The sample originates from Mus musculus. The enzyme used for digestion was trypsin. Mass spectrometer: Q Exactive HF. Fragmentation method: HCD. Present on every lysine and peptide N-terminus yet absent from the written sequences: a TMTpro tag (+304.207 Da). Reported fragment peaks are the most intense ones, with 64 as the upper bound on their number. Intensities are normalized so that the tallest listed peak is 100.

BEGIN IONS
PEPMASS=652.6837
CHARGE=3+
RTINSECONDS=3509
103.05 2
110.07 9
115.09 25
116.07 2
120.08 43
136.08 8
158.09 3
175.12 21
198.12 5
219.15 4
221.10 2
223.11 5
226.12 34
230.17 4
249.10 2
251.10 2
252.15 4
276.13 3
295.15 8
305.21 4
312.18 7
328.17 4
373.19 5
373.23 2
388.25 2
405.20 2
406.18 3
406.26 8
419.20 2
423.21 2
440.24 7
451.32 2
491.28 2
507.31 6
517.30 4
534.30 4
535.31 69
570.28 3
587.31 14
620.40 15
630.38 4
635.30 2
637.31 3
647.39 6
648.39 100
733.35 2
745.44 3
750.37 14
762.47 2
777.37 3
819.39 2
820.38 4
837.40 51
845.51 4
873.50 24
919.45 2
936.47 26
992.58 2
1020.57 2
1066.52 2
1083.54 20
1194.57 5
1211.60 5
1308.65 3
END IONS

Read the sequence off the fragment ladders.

The precursor m/z of 652.6837 at charge 3+ translates to a neutral mass of 1955.029 Da.

y-ion ladder, read starting at the C-terminus, from H2O plus a proton (19.018):
y1 175.12: +156.10 = R
y2 312.18: +137.06 = H
y3 440.24: +128.06 = Q
y4 587.31: +147.07 = F
y5 750.37: +163.06 = Y
y6 837.40: +87.03 = S
y7 936.47: +99.07 = V
y8 1083.54: +147.07 = F
y9 1211.60: +128.06 = Q
y10 1308.65: +97.05 = P
The whole peptide (MH+) lies 647.39 above the last y ion, matching unidentified residues

From a start of one proton (1.007), the b ions read from the N-terminal end:
b1 406.26: +405.25 = T with the terminal +304.21
b2 535.31: +129.05 = E
b3 648.39: +113.08 = L/I
b4 745.44: +97.05 = P
b5 873.50: +128.06 = Q
b6 1020.57: +147.07 = F

With a calculated mass of 1955.023 Da, TELPQFVSYFQHR is the matched peptide. Note that the steps do not separate L from I.

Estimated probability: 99%
Peak assignments: 110.07: Imm-H | 120.08: Imm-F | 136.08: Imm-Y | 158.09: y1-NH3 | 175.12: y1 | 198.12: internal PQ-CO | 223.11: internal SY-CO | 226.12: internal PQ | 251.10: internal SY | 276.13: internal QF | 295.15: y2-NH3 | 305.21: tag ion | 312.18: y2 | 373.19: internal PQF | 406.26: b1 | 419.20: y6++ | 423.21: y3-NH3 | 440.24: y3 | 507.31: a2 | 517.30: b2-H2O | 535.31: b2 | 570.28: y4-NH3 | 587.31: y4 | 620.40: a3 | 630.38: b3-H2O | 648.39: b3 | 733.35: y5-NH3 | 745.44: b4 | 750.37: y5 | 819.39: y6-H2O | 820.38: y6-NH3 | 837.40: y6 | 845.51: a5 | 873.50: b5 | 919.45: y7-NH3 | 936.47: y7 | 992.58: a6 | 1020.57: b6 | 1066.52: y8-NH3 | 1083.54: y8 | 1194.57: y9-NH3 | 1211.60: y9 | 1308.65: y10